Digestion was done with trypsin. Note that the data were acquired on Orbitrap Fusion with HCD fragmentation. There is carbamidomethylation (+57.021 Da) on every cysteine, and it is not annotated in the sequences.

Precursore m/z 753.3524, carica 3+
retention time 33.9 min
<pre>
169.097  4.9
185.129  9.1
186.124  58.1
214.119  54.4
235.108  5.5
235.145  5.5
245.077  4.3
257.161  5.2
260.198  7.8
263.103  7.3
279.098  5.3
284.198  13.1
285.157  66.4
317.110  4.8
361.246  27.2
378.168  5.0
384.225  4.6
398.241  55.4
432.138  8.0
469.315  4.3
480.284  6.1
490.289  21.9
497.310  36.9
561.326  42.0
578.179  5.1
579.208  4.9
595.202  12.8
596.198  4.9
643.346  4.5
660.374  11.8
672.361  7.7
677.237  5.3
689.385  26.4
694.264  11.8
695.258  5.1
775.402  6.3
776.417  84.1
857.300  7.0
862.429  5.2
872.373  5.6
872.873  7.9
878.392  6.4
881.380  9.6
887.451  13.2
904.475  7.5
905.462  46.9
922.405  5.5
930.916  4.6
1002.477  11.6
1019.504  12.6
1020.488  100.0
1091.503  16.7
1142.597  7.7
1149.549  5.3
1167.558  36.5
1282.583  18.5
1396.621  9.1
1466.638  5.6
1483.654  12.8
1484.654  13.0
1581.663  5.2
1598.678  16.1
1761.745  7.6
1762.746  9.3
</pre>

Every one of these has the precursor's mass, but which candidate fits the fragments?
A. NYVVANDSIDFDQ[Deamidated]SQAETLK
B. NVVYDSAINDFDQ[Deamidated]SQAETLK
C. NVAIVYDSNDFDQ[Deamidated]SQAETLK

The answer is C, NVAIVYDSNDFDQ[Deamidated]SQAETLK.

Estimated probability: 98%
Labelled peaks: {"185.129": "int AI", "186.124": "a2", "214.119": "b2", "235.108": "int DF-28", "245.077": "int DQ[Deamidated]", "257.161": "a3", "260.198": "y2", "263.103": "int DF", "279.098": "int YD", "284.198": "int VAI", "285.157": "b3", "317.110": "int DSN", "361.246": "y3", "378.168": "int VYD", "398.241": "b4", "432.138": "int DSND", "469.315": "a5", "480.284": "b5-17", "490.289": "y4", "497.310": "b5", "561.326": "y5", "643.346": "b6-17", "660.374": "b6", "672.361": "y6-17", "689.385": "y6", "775.402": "b7", "776.417": "y7", "862.429": "b8", "872.373": "y15-18(2+)", "872.873": "y15-17(2+)", "881.380": "y15(2+)", "887.451": "y8-18", "905.462": "y8", "922.405": "y16-17(2+)", "930.916": "y16(2+)", "1002.477": "y9-18", "1020.488": "y9", "1091.503": "b10", "1149.549": "y10-18", "1167.558": "y10", "1282.583": "y11", "1396.621": "y12", "1466.638": "y13-17", "1483.654": "y13", "1484.654": "y13 13C", "1581.663": "y14-17", "1598.678": "y14", "1761.745": "y15", "1762.746": "y15 13C"}